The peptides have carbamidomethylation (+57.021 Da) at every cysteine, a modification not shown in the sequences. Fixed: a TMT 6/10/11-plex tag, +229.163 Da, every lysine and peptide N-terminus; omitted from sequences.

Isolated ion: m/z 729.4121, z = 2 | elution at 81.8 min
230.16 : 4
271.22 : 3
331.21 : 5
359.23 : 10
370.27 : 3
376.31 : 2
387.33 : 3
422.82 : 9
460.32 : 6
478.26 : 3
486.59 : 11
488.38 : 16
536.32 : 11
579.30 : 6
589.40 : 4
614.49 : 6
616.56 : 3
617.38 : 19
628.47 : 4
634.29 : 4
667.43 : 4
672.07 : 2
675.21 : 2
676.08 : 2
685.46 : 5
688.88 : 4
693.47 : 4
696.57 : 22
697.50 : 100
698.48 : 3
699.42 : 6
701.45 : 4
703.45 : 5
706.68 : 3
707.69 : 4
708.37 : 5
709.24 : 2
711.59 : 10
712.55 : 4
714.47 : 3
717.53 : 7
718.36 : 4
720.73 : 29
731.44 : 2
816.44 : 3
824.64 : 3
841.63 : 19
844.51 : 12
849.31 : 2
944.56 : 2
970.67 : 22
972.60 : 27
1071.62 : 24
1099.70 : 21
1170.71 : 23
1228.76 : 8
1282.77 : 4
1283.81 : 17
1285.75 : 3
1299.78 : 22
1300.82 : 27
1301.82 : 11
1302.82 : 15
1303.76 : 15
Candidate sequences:
* EEENLQVVLR - 0.99
Elemental formula: C60[13C]4H109N16[15N]O21; Calculated monoisotopic mass: 1456.8088 Da; Error: +0.5 ppm; Matched intensity: 44%; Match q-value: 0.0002; Organism: Homo sapiens; Observed mass: 1456.810 Da; Stretches of unproven order: none
Assigned peaks:
720.73,parent-H2O^2+
972.60,b6
1071.62,b7
1170.71,b8
970.67,y8
1099.70,y9
617.38,b3
841.63,y7
1283.81,b9
488.38,b2
844.51,b5
359.23,b1
614.49,y5
460.32,a2
703.45,a4
331.21,a1
589.40,a3
824.64,y7-NH3
370.27,y3-NH3
271.22,y2-NH3
387.33,y3
714.47,b4-NH3
731.44,b4
944.56,a6

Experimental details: The material is from Homo sapiens. Experimental condition: run type: fraction series; strain: Jurkat; material: cells; health: T-cell acute lymphoblastic leukemia cell line; time: 4 hours; tmt channels: vehicle (DMSO) x3, ALV1 1 µM, ALV2 1 µM; fraction: 18. Protein cleavage by trypsin. Spectra from Orbitrap Fusion Lumos, fragmentation method CID. Expect fragment mass errors of up to 0.5 m/z.